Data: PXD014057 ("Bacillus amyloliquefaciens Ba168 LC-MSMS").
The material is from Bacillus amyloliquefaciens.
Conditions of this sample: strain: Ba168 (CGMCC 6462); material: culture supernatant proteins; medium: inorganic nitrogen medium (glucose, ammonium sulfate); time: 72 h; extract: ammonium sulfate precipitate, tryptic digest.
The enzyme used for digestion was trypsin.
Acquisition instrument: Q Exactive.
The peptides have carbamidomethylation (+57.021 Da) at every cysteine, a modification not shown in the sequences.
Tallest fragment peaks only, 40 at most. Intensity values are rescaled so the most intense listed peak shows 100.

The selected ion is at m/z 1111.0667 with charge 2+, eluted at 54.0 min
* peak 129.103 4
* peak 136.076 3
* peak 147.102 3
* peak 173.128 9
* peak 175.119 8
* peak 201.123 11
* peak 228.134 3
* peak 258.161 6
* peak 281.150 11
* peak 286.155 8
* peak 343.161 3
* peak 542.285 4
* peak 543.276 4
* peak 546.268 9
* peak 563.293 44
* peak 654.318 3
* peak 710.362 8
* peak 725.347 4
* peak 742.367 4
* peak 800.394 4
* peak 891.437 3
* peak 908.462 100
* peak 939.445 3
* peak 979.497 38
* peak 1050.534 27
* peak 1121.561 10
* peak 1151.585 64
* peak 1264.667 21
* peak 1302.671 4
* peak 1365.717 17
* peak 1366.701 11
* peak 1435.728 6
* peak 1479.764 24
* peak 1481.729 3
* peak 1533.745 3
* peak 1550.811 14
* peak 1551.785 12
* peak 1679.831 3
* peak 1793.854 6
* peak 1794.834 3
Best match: SLLNDQANTITAAPTFPQYR 99%
Molecular formula: C98H153N27O32
Precursor mass error: +0.6 ppm
Matched intensity: 80%
Backbone bonds with an ion: 13 of 19
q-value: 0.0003
Precursor neutral mass: 2220.119 Da
Stretches of unproven order: S1-L2, L3-D5, P14-T15, P17-Y19
Interpreted peaks: Y immonium = 136.076, a2 = 173.128, y1 = 175.119, b2 = 201.123, internal LN = 228.134, internal LND = 343.161, b5 = 543.276, y4-NH3 = 546.268, y4 = 563.293, y5 = 710.362, b7-NH3 = 725.347, b7 = 742.367, y7-NH3 = 891.437, y7 = 908.462, b9-H2O = 939.445, y8 = 979.497, y9 = 1050.534, y10 = 1151.585, y11 = 1264.667, y12 = 1365.717, y13 = 1479.764, y14 = 1550.811